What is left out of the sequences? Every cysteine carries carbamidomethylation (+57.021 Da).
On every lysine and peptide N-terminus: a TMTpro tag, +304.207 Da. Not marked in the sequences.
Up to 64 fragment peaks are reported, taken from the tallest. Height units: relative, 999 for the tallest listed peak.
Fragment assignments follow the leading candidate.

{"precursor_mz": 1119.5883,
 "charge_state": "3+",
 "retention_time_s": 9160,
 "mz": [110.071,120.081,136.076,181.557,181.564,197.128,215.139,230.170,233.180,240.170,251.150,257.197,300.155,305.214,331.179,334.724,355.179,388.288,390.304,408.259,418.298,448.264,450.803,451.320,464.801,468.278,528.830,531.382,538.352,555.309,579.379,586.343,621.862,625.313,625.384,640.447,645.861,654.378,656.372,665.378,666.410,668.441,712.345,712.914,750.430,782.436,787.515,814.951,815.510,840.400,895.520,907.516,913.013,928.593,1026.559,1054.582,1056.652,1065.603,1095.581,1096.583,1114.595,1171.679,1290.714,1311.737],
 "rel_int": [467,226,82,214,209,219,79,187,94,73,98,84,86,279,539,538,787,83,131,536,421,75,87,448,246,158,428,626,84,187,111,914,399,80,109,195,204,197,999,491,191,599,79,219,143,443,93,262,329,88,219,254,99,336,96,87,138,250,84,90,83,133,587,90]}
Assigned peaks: 110.071 -> immonium H; 451.320 -> y1; 782.436 -> b4; 305.214 -> tag ion; 907.516 -> y6; 120.081 -> immonium F; 895.520 -> b5; 654.378 -> b3; 555.309 -> b2; 468.278 -> b1; 625.384 -> y3; 1026.559 -> b6; 1096.583 -> b7-H2O 13C; 1054.582 -> y7; 538.352 -> y2; 1095.581 -> b7-H2O; 136.076 -> immonium Y
Best match: YSVQLMSFVYNLSDTHLFPNASSK
How sure: strong, 90%
Lower-ranked matches: n/a
Molecular formula: C141[13C]14H236N32[15N]4O44S | Monoisotopic mass: 3355.7408 Da | Intensity explained: 21% | Cleavages seen: 11 of 23 | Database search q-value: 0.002 | Protein's organism: Homo sapiens | Precursor neutral mass: 3355.743 Da | Order not fixed by the main ion series: S7-L17, P19-A21

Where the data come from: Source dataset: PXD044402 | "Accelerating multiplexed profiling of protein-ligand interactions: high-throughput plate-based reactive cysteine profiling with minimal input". The origin of the sample is Homo sapiens. The sample: strain: HEK293T; material: cell lysate; extract: DBIA-labelled cysteine peptides, streptavidin enrichment. Enzyme used for proteolysis: trypsin. Instrument: Orbitrap Eclipse (fragmentation by HCD).